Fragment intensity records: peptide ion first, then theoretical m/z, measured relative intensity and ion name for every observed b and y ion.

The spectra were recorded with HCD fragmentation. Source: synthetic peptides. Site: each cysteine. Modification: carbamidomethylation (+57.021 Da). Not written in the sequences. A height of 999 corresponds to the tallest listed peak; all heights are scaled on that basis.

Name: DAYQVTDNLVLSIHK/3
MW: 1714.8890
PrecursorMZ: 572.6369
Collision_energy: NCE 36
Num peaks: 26
147.113 110 y1
187.071 300 b2
284.172 799 y2
299.190 20 y5(2+)
348.724 10 y6(2+)
350.135 150 b3
397.256 170 y3
405.266 10 y7(2+)
462.287 20 y8(2+)
478.193 130 b4
484.288 549 y4
519.801 20 y9(2+)
570.325 70 y10(2+)
577.262 70 b5
597.372 999 y5
619.859 40 y11(2+)
678.309 20 b6
696.440 629 y6
793.336 10 b7
809.524 140 y7
907.379 30 b8
923.567 150 y8
1020.463 30 b9
1038.594 170 y9
1139.642 250 y10
1238.710 90 y11

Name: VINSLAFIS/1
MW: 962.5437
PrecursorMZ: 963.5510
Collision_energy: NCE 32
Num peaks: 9
213.160 703 b2
219.134 49 y2
327.203 579 b3
366.202 25 y3
414.235 999 b4
437.239 37 y4
527.319 259 b5
598.356 555 b6
745.424 185 b7

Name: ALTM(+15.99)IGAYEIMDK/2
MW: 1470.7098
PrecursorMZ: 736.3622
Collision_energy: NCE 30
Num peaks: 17
147.113 183 y1
185.128 408 b2
262.140 197 y2
286.176 563 b3
393.180 239 y3
433.212 169 b4
506.264 253 y4
546.296 70 b5
593.778 84 y10(2+)
603.317 84 b6
644.302 98 y11(2+)
798.370 141 y6
869.407 127 y7
926.429 999 y8
1039.513 591 y9
1186.548 239 y10
1287.596 197 y11

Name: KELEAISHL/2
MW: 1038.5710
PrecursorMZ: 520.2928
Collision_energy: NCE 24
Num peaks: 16
132.102 40 y1
258.145 120 b2
269.161 310 y2
356.193 410 y3
371.229 130 b3
454.745 999 b8(2+)
469.277 120 y4
500.271 100 b4
540.314 280 y5
571.309 80 b5
669.357 330 y6
684.393 240 b6
771.425 390 b7
782.441 869 y7
908.484 100 b8
911.483 929 y8

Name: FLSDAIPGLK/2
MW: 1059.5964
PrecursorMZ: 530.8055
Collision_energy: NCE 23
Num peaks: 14
147.113 10 y1
261.160 320 b2
348.192 40 b3
400.729 10 y8(2+)
414.271 170 y4
457.271 30 y9(2+)
463.219 20 b4
527.355 40 y5
534.256 20 b5
598.392 60 y6
647.340 40 b6
713.419 100 y7
800.451 999 y8
913.535 60 y9

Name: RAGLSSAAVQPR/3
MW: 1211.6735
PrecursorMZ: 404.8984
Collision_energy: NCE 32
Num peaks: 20
136.589 10 y2(2+)
175.119 230 y1
200.619 10 y3(2+)
243.145 10 b5(2+)
250.153 60 y4(2+)
272.172 649 y2
285.167 300 b3
285.672 10 y5(2+)
322.180 30 b7(2+)
398.251 350 b4
400.230 759 y3
485.283 210 b5
499.299 999 y4
570.336 989 y5
572.315 500 b6
641.373 260 y6
643.352 420 b7
714.389 250 b8
728.405 90 y7
813.458 20 b9

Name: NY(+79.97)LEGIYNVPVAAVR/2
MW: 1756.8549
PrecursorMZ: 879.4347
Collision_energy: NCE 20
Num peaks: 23
175.119 110 y1
274.187 40 y2
345.224 30 y3
358.080 210 b2
416.262 100 y4
471.164 210 b3
600.207 280 b4
612.383 999 y6
657.228 110 b5
711.451 130 y7
770.312 420 b6
822.413 30 y14(2+)
825.494 220 y8
933.375 120 b7
988.557 859 y9
1047.418 80 b8
1101.641 70 y10
1146.487 559 b9
1158.663 360 y11
1287.706 180 y12
1342.608 40 b11
1400.790 120 y13
1583.750 40 b14

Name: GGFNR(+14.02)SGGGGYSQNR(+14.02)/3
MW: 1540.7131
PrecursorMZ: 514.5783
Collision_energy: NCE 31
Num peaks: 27
115.050 50 b2
189.135 60 y1
259.638 60 y4(2+)
262.119 30 b3
303.178 120 y2
341.169 60 y5(2+)
402.691 20 b9(2+)
431.236 250 y3
498.728 110 y10(2+)
518.268 999 y4
546.278 40 b5
583.787 80 y11(2+)
620.279 40 b13(2+)
633.310 50 b6
640.808 470 y12(2+)
681.331 150 y5
690.332 110 b7
714.342 290 y13(2+)
738.353 90 y6
747.353 140 b8
795.374 70 y7
804.375 130 b9
852.396 60 y8
861.396 330 b10
909.417 40 y9
996.449 80 y10
1024.459 60 b11

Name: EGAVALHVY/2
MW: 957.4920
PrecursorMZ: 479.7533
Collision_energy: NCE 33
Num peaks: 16
182.081 180 y1
187.071 340 b2
258.108 270 b3
281.150 100 y2
301.668 10 y5(2+)
351.203 70 y6(2+)
357.177 10 b4
418.208 869 y3
428.214 20 b5
531.293 360 y4
541.298 20 b6
602.330 999 y5
678.357 20 b7
701.398 180 y6
772.435 50 y7
829.457 50 y8

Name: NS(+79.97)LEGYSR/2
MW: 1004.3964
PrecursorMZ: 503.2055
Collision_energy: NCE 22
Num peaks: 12
175.119 50 y1
262.151 190 y2
282.049 220 b2
306.143 20 y5(2+)
362.685 30 y6(2+)
395.133 50 b3
425.214 130 y3
482.236 999 y4
524.175 130 b4
611.278 979 y5
724.362 250 y6
891.361 50 y7

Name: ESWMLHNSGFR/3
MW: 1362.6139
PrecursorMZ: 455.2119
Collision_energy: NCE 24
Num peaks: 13
175.119 10 y1
217.082 30 b2
322.187 10 y2
359.175 659 y6(2+)
379.209 70 y3
415.717 749 y7(2+)
466.241 90 y4
481.237 999 y8(2+)
574.277 330 y9(2+)
580.284 350 y5
617.793 110 y10(2+)
717.343 160 y6
830.427 80 y7